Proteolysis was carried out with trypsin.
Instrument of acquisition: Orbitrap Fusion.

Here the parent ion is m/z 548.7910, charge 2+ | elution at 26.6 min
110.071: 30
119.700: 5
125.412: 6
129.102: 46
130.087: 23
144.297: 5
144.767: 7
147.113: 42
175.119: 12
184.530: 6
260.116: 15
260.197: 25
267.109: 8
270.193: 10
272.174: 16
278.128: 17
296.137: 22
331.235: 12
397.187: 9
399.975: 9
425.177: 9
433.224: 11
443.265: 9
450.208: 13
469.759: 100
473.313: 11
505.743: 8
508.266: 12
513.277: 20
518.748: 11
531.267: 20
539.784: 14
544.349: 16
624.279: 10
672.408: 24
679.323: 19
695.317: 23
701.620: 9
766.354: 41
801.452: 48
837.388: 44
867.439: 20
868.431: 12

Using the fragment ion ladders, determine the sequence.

The uncharged mass of the precursor at m/z 548.7910 (2+) is 1095.567 Da.

Here is the y series, read from the C-terminus and starting from water plus a proton (19.018):
y1 147.113: +128.095 = K
y2 260.197: +113.084 = L/I
y3 331.235: +71.038 = A
y5 473.313: +142.078 = possibly A + A
y6 544.349: +71.036 = A
y7 672.408: +128.059 = Q
y8 801.452: +129.044 = E
Mass difference, last y ion to MH+: 295.12 = unidentified residues

b ladder (N-terminus first), start = proton (1.007):
b? 296.137: +295.130 = unidentified residues
b? 425.177: +129.040 = E
b? 624.279: +199.102 = a gap consistent with A + Q
b? 695.317: +71.038 = A
b? 766.354: +71.037 = A
b? 837.388: +71.034 = A
Step from the final b ion to the whole peptide (MH+ - H2O): 241.18 = a gap consistent with K + L/I

Result: [gap 295.130]EQAAAALK, incomplete where a mass is shown. Each L may be isoleucine.

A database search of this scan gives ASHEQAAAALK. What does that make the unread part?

- ASH: calculated 295.128, observed 295.130
Peptide mass: 1095.567 Da (calculated).

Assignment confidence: 0.99
Labelled peaks: 147.113 -> y1; 260.197 -> y2; 331.235 -> y3; 473.313 -> y5; 544.349 -> y6; 672.408 -> y7; 801.452 -> y8; 469.759 -> y9++; 513.277 -> y10++; 296.137 -> b3; 425.177 -> b4; 624.279 -> b6; 695.317 -> b7; 766.354 -> b8; 837.388 -> b9; 129.102 -> y1-H2O; 130.087 -> y1-NH3; 278.128 -> b3-H2O; 397.187 -> a4; 539.784 -> prec-H2O++; 267.109 -> int. HE; 110.071 -> imm. H